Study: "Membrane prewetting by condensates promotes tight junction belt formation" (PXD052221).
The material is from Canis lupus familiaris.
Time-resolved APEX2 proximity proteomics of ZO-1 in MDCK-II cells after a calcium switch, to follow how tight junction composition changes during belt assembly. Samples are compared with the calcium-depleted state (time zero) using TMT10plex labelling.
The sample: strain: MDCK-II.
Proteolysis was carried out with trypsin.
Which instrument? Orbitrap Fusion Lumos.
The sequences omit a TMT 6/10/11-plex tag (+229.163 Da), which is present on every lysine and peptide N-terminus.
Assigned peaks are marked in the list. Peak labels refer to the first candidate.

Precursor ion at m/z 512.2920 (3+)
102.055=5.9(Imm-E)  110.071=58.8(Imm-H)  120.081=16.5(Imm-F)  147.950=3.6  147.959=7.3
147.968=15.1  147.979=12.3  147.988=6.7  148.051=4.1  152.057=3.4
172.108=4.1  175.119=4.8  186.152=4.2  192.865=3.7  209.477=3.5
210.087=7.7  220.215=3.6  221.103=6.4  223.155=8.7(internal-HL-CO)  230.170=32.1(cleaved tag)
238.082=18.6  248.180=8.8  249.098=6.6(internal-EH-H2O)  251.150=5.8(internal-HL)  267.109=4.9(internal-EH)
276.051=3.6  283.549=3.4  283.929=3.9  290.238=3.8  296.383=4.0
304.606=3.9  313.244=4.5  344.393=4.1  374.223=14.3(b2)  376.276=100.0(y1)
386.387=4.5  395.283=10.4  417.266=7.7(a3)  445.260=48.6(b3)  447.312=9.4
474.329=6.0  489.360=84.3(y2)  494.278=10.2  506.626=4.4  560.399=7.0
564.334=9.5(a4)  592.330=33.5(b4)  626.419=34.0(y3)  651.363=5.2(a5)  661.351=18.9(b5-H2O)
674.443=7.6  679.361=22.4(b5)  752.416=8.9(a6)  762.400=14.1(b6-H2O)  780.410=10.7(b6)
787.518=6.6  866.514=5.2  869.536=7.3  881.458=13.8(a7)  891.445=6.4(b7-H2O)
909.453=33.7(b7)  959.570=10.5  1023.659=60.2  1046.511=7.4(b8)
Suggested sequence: GSAFSTEHLK, high, 99%
Modifications: only the fixed ones
Theoretical neutral mass: 1533.8557 Da
Intensity explained: 67%
Source protein: UV radiation resistance associated (UVRAG, A0A8C0SW64)
Taxon: Canis lupus
Neutral mass: 1533.854 Da